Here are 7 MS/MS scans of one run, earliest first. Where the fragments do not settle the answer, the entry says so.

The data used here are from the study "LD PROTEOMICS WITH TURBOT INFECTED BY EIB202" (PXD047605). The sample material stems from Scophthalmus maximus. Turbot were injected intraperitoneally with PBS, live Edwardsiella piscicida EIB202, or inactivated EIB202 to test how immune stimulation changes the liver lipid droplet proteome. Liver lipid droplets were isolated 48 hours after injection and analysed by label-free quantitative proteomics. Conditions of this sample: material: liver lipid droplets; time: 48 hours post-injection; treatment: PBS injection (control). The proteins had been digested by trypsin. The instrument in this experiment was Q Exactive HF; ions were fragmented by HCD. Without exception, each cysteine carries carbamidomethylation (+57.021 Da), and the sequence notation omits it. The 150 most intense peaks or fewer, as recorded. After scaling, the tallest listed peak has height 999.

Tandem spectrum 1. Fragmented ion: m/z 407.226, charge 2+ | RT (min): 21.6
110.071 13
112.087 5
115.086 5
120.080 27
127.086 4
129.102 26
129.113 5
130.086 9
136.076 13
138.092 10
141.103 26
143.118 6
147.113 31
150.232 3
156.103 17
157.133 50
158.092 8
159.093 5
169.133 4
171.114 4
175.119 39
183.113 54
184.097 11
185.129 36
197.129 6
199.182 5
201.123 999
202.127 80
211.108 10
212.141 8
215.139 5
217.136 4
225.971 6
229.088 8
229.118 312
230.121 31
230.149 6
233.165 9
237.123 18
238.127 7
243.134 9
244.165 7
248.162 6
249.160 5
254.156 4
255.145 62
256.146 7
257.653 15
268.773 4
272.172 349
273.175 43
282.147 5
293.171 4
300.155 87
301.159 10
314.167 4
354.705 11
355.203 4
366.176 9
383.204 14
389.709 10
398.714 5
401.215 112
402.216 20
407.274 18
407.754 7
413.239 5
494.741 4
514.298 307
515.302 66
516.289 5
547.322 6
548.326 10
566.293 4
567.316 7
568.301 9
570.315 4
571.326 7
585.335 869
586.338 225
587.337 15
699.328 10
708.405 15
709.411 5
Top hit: DLALEPR
Estimated confidence: fairly high
Other candidates: none found
Explained intensity: 88%
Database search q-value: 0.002
Measured neutral mass: 812.437 Da
Order not fixed by the main ion series: D1-L2
Annotated peaks: 201.123 [a2], 585.335 [y5], 272.172 [y2], 229.118 [b2], 514.298 [y4], 586.338 [y5 iso1], 401.215 [y3], 300.155 [b3], 202.127 [a2 iso1], 515.302 [y4 iso1], 255.145 [y2-NH3], 157.133 [int LA-CO], 273.175 [y2 iso1], 175.119 [y1], 185.129 [int LA], 230.121 [b2 iso1], 402.216 [y3 iso1], 587.337 [y5 iso2], 257.653 [y4²⁺], 383.204 [y3-H2O], 211.108 [b2-H2O], 301.159 [b3 iso1], 243.134 [int LE], 158.092 [y1-NH3], 256.146 [y2-NH3 iso1], 398.714 [precursor-NH3²⁺], 215.139 [int LE-CO], 129.113 [immonium R], 112.087 [immonium R-NH3], 413.239 [b4], 282.147 [b3-H2O], 293.171 [y5²⁺]

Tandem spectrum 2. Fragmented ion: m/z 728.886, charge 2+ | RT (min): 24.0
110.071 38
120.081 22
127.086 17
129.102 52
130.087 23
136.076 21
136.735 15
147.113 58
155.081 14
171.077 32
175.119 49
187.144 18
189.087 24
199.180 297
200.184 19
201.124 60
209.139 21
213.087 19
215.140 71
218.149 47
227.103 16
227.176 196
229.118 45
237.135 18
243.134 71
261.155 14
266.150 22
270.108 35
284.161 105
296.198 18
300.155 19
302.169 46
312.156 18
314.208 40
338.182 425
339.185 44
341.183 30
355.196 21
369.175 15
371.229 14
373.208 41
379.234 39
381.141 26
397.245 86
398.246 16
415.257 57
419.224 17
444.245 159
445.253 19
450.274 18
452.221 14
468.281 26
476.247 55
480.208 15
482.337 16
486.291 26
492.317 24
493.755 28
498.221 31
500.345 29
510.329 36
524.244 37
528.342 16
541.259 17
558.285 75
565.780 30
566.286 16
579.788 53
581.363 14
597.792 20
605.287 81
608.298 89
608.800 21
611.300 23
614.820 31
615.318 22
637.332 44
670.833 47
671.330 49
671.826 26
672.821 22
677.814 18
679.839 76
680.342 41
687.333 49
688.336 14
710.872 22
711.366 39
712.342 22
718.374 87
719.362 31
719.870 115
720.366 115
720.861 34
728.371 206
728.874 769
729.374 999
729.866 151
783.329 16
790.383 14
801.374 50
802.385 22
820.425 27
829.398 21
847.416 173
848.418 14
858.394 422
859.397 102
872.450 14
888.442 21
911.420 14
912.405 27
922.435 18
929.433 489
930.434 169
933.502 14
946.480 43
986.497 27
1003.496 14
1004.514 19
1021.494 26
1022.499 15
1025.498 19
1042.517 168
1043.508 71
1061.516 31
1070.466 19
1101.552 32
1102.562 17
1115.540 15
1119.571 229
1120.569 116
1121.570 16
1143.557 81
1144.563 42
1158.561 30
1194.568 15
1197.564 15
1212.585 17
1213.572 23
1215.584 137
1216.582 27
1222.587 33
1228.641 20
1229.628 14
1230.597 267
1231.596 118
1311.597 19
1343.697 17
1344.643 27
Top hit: unknown
Measured neutral mass: 1455.757 Da

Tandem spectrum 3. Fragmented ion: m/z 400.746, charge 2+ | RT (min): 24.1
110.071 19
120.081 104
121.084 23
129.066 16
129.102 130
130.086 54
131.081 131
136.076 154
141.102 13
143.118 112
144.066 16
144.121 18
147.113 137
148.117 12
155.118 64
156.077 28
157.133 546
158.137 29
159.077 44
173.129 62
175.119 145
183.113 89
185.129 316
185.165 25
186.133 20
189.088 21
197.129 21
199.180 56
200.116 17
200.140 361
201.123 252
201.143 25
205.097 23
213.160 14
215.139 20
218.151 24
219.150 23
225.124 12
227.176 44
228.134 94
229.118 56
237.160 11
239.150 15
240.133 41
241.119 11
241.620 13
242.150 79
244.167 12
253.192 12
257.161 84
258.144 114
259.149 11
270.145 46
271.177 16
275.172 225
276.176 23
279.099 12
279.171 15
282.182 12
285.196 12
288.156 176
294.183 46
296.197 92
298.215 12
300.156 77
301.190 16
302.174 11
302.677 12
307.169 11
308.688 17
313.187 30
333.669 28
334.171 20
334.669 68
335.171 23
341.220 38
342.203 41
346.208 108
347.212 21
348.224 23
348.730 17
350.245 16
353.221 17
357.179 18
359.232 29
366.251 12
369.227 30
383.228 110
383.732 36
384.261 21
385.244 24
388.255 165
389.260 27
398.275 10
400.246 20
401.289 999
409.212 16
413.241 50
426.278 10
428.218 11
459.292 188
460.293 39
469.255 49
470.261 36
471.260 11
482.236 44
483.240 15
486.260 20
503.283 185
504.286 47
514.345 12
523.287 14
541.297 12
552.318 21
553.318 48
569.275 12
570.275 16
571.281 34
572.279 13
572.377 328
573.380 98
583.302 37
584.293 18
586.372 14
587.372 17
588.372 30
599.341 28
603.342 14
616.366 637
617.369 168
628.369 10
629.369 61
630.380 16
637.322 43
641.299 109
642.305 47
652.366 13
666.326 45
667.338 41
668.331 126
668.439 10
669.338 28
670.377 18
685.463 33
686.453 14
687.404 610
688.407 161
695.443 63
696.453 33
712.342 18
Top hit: none found
Measured neutral mass: 799.477 Da

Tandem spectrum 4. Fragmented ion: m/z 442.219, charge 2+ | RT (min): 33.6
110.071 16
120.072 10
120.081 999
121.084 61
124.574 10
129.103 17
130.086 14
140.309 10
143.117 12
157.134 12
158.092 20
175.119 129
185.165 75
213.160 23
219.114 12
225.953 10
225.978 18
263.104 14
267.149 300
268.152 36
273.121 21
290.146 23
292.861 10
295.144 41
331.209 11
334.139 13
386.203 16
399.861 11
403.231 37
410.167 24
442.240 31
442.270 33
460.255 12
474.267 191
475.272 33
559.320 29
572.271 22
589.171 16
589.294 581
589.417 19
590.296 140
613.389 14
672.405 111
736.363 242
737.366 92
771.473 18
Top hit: FFDALDR
Estimated confidence: high
Other candidates: none found
Explained intensity: 85%
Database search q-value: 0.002
Measured neutral mass: 882.423 Da
Order not fixed by the main ion series: none
Annotated peaks: 120.081 [immonium F], 589.294 [y5], 267.149 [a2], 736.363 [y6], 474.267 [y4], 590.296 [y5 iso1], 175.119 [y1], 737.366 [y6 iso1], 121.084 [immonium F iso1], 295.144 [b2], 403.231 [y3], 268.152 [a2 iso1], 475.272 [y4 iso1], 410.167 [b3], 290.146 [y2], 572.271 [y5-NH3], 273.121 [y2-NH3], 158.092 [y1-NH3], 386.203 [y3-NH3], 263.104 [int FD], 334.139 [int FDA]

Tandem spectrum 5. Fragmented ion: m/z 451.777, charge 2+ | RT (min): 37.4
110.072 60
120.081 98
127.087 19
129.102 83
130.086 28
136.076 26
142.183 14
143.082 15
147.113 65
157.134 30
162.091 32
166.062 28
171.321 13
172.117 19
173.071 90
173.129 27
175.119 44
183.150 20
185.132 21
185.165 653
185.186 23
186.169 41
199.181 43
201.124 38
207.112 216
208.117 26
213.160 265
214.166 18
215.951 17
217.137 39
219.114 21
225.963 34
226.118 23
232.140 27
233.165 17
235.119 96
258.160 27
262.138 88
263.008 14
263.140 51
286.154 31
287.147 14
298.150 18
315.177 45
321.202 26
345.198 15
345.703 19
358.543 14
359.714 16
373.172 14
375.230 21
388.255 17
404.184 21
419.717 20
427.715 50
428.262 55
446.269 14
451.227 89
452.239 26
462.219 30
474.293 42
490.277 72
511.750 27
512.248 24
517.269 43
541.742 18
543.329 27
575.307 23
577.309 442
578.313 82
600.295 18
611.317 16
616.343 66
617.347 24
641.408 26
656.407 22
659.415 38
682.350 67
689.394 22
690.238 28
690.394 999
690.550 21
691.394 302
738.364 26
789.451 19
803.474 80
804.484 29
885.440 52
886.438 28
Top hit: no confident match
Measured neutral mass: 901.539 Da

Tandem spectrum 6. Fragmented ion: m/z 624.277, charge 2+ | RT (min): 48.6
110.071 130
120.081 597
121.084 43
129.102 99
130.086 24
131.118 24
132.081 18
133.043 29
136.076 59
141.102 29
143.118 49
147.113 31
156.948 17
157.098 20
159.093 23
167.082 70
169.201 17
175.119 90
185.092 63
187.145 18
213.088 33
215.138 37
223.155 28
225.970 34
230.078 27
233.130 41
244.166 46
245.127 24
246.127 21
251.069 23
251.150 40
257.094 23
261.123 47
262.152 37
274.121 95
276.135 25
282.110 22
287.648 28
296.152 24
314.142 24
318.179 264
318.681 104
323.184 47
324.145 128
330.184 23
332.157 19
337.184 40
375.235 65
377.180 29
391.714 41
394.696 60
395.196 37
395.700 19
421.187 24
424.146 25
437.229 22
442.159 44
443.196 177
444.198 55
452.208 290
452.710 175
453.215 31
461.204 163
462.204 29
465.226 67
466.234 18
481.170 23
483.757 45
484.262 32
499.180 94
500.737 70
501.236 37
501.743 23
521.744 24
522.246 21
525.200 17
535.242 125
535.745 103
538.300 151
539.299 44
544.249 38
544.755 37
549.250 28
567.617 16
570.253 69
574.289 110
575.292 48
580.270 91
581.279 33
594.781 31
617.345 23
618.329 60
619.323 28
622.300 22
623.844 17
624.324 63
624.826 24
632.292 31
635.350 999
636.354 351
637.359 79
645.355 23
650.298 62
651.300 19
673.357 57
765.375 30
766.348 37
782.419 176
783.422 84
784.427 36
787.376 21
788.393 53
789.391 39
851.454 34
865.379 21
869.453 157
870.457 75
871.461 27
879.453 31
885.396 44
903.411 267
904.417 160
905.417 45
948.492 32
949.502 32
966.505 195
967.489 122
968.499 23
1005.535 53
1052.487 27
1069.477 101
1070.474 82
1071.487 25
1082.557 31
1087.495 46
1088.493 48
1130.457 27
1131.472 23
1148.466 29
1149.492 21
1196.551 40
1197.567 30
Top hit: no reliable match
Measured neutral mass: 1246.539 Da

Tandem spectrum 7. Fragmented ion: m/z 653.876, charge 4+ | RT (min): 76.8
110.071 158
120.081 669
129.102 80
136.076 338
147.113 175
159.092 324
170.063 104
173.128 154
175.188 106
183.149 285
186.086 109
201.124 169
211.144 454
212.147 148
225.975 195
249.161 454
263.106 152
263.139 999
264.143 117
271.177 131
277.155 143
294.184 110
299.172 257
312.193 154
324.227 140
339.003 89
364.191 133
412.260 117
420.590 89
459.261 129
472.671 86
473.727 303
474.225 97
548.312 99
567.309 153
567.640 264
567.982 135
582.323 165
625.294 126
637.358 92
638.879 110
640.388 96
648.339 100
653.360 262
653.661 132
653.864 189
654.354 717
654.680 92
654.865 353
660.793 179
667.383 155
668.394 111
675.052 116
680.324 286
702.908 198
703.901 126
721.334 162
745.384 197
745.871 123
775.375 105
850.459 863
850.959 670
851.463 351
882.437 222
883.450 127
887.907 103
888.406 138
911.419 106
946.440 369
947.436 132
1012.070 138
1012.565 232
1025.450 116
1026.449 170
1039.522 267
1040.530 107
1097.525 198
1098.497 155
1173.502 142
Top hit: YISILPIIPITVHLSPHEAIETR
Estimated confidence: low
Other candidates: none found
Measured neutral mass: 2611.475 Da
Annotated peaks: 850.459 [y15²⁺], 850.959 [y15²⁺ iso1], 249.161 [a2], 851.463 [y15²⁺ iso2], 136.076 [immonium Y], 1039.522 [y9], 567.640 [y15³⁺ iso1], 1012.565 [b18²⁺], 745.384 [y13²⁺], 110.071 [immonium H], 312.193 [int PIT], 567.309 [y15³⁺], 277.155 [b2], 324.227 [int ILP], 1012.070 [y18²⁺], 364.191 [b3], 459.261 [b4-H2O], 675.052 [y18³⁺], 294.184 [int PIT-H2O], 1040.530 [y9 iso1]